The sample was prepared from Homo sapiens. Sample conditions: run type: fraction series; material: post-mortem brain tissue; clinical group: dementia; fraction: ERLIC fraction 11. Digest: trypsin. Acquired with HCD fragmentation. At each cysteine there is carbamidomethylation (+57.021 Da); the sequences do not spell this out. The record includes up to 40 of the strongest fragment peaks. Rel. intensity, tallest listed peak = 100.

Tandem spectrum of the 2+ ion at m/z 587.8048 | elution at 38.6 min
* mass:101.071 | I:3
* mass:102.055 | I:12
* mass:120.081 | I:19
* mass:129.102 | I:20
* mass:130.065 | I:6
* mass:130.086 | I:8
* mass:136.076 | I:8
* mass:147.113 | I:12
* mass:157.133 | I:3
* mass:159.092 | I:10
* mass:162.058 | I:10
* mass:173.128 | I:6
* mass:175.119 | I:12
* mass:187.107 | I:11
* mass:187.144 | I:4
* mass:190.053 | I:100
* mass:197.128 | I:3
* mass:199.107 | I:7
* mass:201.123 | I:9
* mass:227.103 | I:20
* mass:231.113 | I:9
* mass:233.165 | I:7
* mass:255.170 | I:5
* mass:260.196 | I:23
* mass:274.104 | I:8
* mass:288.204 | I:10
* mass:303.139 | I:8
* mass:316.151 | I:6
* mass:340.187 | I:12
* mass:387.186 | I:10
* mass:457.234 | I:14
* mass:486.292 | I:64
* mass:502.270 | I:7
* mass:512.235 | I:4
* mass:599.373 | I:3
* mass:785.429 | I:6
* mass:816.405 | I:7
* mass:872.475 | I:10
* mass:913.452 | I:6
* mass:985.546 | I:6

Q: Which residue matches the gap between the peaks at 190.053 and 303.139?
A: The gap equals 113.086 and corresponds to leucine or isoleucine (L/I), which has a residue mass of 113.084.

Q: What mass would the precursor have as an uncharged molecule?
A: Neutral mass = 2 × (m/z − 1.00728) = 1173.595 Da.

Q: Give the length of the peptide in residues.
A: Peptide length = 10 residues.

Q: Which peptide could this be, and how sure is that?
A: (+42.01)-M(+15.99)ISDAIPELK (99%)

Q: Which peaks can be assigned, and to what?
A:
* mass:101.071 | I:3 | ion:none
* mass:102.055 | I:12 | ion:Imm-E
* mass:120.081 | I:19 | ion:none
* mass:129.102 | I:20 | ion:y1-H2O
* mass:130.065 | I:6 | ion:none
* mass:130.086 | I:8 | ion:y1-NH3
* mass:136.076 | I:8 | ion:none
* mass:147.113 | I:12 | ion:y1
* mass:157.133 | I:3 | ion:none
* mass:159.092 | I:10 | ion:none
* mass:162.058 | I:10 | ion:a1
* mass:173.128 | I:6 | ion:internal IS-CO
* mass:175.119 | I:12 | ion:none
* mass:187.107 | I:11 | ion:none
* mass:187.144 | I:4 | ion:none
* mass:190.053 | I:100 | ion:b1
* mass:197.128 | I:3 | ion:none
* mass:199.107 | I:7 | ion:internal PE-CO
* mass:201.123 | I:9 | ion:internal IS
* mass:227.103 | I:20 | ion:internal PE
* mass:231.113 | I:9 | ion:none
* mass:233.165 | I:7 | ion:none
* mass:255.170 | I:5 | ion:none
* mass:260.196 | I:23 | ion:y2
* mass:274.104 | I:8 | ion:internal SDA
* mass:288.204 | I:10 | ion:none
* mass:303.139 | I:8 | ion:b2
* mass:316.151 | I:6 | ion:internal ISD
* mass:340.187 | I:12 | ion:internal IPE
* mass:387.186 | I:10 | ion:internal ISDA
* mass:457.234 | I:14 | ion:none
* mass:486.292 | I:64 | ion:y4
* mass:502.270 | I:7 | ion:none
* mass:512.235 | I:4 | ion:b5-CH4SO
* mass:599.373 | I:3 | ion:y5
* mass:785.429 | I:6 | ion:y7
* mass:816.405 | I:7 | ion:none
* mass:872.475 | I:10 | ion:y8
* mass:913.452 | I:6 | ion:none
* mass:985.546 | I:6 | ion:y9

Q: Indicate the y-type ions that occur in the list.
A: y1, y2, y4, y5, y7, y8 and y9.